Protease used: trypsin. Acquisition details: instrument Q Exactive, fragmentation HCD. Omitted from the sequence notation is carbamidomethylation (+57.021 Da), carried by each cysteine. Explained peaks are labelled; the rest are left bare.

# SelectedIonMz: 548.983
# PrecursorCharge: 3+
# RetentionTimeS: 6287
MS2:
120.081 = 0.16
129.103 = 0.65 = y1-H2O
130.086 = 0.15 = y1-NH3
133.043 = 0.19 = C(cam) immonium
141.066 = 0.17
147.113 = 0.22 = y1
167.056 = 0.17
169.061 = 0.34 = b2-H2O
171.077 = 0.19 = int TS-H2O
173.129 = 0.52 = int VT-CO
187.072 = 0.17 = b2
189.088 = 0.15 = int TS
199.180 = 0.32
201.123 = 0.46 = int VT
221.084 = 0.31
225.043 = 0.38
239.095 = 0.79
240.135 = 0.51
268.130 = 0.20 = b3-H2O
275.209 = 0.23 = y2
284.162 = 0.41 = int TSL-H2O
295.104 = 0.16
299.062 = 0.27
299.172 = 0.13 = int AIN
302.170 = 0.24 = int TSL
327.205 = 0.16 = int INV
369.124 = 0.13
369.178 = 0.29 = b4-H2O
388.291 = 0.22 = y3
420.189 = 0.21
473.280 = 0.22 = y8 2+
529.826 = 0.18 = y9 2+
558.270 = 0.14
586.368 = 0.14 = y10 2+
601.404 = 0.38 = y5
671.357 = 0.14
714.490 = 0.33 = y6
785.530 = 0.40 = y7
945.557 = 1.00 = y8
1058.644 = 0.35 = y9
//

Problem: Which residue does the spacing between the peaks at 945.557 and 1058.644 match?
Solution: Here the gap is 113.087, a match for leucine or isoleucine (L/I) with its residue mass of 113.084.

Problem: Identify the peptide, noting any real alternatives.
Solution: EGVTSLICAINVLKK, 99%

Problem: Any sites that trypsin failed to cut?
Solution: No cut occurred after K14, so the count is 1.

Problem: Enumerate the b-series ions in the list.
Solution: b2.

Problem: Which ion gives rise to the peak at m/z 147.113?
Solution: m/z 147.113 is assigned as y1, that is, the last residue (K), charge 1+.

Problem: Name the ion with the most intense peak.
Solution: Ion: y8. m/z: 945.557. Corresponds to the last 8 residues (CAINVLKK), charge 1+.